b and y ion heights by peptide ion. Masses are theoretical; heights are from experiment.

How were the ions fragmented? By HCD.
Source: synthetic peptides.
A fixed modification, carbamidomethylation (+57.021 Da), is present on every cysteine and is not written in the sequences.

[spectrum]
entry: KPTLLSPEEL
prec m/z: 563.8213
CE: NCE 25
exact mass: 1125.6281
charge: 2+
MZ  RA (%)  label
132.102  82  y1
226.155  14  b2
261.145  33  y2
327.203  5  b3
369.231  6  b7²⁺
390.187  4  y3
433.753  23  b8²⁺
440.287  14  b4
487.240  64  y4
498.274  86  b9²⁺
553.371  76  b5
574.272  40  y5
640.403  100  b6
687.356  2  y6
737.456  5  b7
866.498  95  b8
995.541  73  b9

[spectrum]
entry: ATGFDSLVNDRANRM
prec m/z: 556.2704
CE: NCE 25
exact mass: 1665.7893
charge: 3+
MZ  RA (%)  label
173.092  14  b2
324.174  1  y5²⁺
438.709  2  y7²⁺
488.243  6  y8²⁺
544.785  4  y9²⁺
588.301  17  y10²⁺
645.815  37  y11²⁺
719.349  17  y12²⁺
747.860  100  y13²⁺
798.383  6  y14²⁺

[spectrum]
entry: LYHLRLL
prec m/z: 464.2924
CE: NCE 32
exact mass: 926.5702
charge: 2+
MZ  RA (%)  label
245.186  1  y2
277.155  2  b2
326.219  100  y5²⁺
342.203  5  b5²⁺
398.745  2  b6²⁺
401.287  14  y3
407.750  29  y6²⁺
414.214  10  b3
514.371  50  y4
651.430  76  y5
683.399  2  b5
814.493  18  y6

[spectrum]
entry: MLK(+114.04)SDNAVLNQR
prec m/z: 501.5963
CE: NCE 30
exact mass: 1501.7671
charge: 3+
MZ  RA (%)  label
175.119  7  y1
245.132  5  b2
265.656  2  y4²⁺
303.178  5  y2
315.190  2  y5²⁺
402.189  2  b6²⁺
417.220  31  y3
437.708  3  b7²⁺
487.270  3  b3
530.305  100  y4
629.373  30  y5
629.829  5  y10²⁺
700.410  7  y6
803.372  4  b6
874.409  20  b7
929.480  1  y8
973.477  3  b8
1016.512  3  y9

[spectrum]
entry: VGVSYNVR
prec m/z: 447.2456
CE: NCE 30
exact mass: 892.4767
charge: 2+
MZ  RA (%)  label
157.097  17  b2
175.119  7  y1
256.166  4  b3
274.187  2  y2
369.201  1  y6²⁺
388.230  7  y3
551.294  22  y4
620.304  3  b6
638.326  100  y5
737.394  24  y6
794.416  85  y7

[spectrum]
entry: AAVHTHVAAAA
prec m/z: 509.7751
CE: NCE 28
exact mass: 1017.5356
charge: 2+
MZ  RA (%)  label
143.081  60  b2
161.092  26  y2
232.129  7  y3
242.150  7  b3
303.166  6  y4
309.161  3  b6²⁺
358.696  17  b7²⁺
379.209  29  b4
389.204  16  y8²⁺
394.214  49  b8²⁺
429.733  100  b9²⁺
438.738  5  y9²⁺
465.251  50  b10²⁺
474.257  4  y10²⁺
539.294  24  y6
617.315  11  b6
640.341  27  y7
716.384  15  b7
777.400  100  y8
787.421  25  b8
858.458  18  b9

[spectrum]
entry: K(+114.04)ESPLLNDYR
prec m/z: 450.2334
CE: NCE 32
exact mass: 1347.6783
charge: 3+
MZ  RA (%)  label
175.119  13  y1
230.114  1  b3²⁺
278.640  3  b4²⁺
338.182  100  y2
372.188  25  b2
397.214  3  y6²⁺
445.740  2  y7²⁺
453.209  19  y3
459.220  44  b3
556.273  19  b4
567.252  80  y4
669.357  61  b5
680.336  48  y5
782.441  4  b6
793.420  6  y6
890.473  2  y7

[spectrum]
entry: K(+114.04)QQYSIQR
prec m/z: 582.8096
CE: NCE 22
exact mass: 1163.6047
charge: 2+
MZ  RA (%)  label
175.119  21  y1
303.178  23  y2
371.204  53  b2
416.262  10  y3
499.262  28  b3
503.294  37  y4
662.326  24  b4
666.357  48  y5
749.358  7  b5
794.416  100  y6
862.442  15  b6
922.474  16  y7
990.500  15  b7

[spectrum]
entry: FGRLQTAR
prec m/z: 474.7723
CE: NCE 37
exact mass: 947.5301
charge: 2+
MZ  RA (%)  label
175.119  100  y1
205.097  10  b2
246.156  15  y2
347.204  13  y3
352.198  3  b6²⁺
361.198  23  b3
372.727  3  y6²⁺
401.238  5  y7²⁺
474.282  8  b4
588.346  41  y5
703.389  15  b6
774.426  13  b7

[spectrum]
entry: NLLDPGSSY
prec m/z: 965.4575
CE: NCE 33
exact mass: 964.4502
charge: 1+
MZ  RA (%)  label
182.081  4  y1
228.134  19  b2
269.113  5  y2
341.218  10  b3
356.145  5  y3
413.167  2  y4
456.245  5  b4
510.219  100  y5
610.320  1  b6
625.246  9  y6
697.352  3  b7
784.384  2  b8

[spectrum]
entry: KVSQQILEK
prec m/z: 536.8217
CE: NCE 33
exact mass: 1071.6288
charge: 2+
MZ  RA (%)  label
147.113  42  y1
228.171  16  b2
276.155  32  y2
286.164  6  b5²⁺
315.203  2  b3
389.239  38  y3
502.324  18  y4
571.320  22  b5
630.382  12  y5
684.404  22  b6
758.441  6  y6
797.488  12  b7
845.473  100  y7
926.531  10  b8
944.541  38  y8

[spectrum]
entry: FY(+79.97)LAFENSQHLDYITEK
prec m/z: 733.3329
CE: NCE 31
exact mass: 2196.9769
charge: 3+
MZ  RA (%)  label
147.113  31  y1
276.155  7  y2
377.203  25  y3
391.105  100  b2
490.287  5  y4
504.189  34  b3
509.764  6  y8²⁺
575.227  23  b4
617.309  5  y10²⁺
653.350  16  y5
674.331  16  y11²⁺
738.852  20  y12²⁺
768.377  6  y6
812.386  37  y13²⁺
847.905  47  y14²⁺
881.461  17  y7
904.447  48  y15²⁺
1018.520  21  y8
1025.962  14  y16²⁺

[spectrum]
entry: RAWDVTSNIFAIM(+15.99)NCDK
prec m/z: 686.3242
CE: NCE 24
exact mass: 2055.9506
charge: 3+
MZ  RA (%)  label
147.113  4  y1
262.140  4  y2
365.188  13  b6²⁺
398.670  13  y6²⁺
422.170  2  y3
434.189  13  y7²⁺
465.725  15  b8²⁺
507.723  39  y8²⁺
522.267  50  b9²⁺
529.252  4  b4
536.213  17  y4
564.265  7  y9²⁺
595.801  22  b10²⁺
628.320  22  b5
631.320  20  b11²⁺
683.249  46  y5
687.862  4  b12²⁺
729.368  17  b6
796.333  48  y6
816.400  11  b7
867.370  76  y7
930.443  85  b8
1014.438  100  y8
1043.527  50  b9
1127.522  7  y9
1190.595  9  b10
1261.632  9  b11